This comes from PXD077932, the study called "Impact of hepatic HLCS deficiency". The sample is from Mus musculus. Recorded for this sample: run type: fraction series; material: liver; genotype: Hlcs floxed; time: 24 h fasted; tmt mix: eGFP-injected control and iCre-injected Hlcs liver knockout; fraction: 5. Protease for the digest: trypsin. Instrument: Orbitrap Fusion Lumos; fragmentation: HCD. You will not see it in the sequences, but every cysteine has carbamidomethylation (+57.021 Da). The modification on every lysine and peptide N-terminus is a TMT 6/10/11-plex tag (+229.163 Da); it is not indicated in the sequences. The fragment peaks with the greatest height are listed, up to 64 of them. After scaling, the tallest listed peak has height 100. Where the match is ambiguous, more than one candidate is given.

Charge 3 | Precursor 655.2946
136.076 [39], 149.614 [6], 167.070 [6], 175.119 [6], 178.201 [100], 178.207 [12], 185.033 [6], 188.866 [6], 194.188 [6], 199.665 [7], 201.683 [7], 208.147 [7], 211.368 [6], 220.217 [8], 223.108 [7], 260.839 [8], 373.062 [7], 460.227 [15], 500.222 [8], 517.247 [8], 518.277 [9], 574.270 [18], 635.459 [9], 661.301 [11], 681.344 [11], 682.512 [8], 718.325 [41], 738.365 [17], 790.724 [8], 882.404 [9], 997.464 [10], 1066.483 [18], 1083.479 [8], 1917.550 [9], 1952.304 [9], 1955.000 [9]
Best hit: GGSSYGSGGGSYGSGGGGGGGR
Chance of being right: 0.99
Lower-ranked matches: none found
Elemental formula: C75[13C]4H119N26[15N]O32; Error: +0.0 ppm; Bonds covered: 10 of 21; From protein: Keratin, type II cytoskeletal 1 (KRT1, P04264); Organism: Homo sapiens; Specificity: one end was not made by the enzyme
Peak identities: 136.076 (imm. Y); 175.119 (y1); 460.227 (y6); 500.222 (y7-NH3); 517.247 (y7); 518.277 (b4); 574.270 (y8); 661.301 (y9); 681.344 (b5); 718.325 (y10); 738.365 (b6); 1083.479 (b11)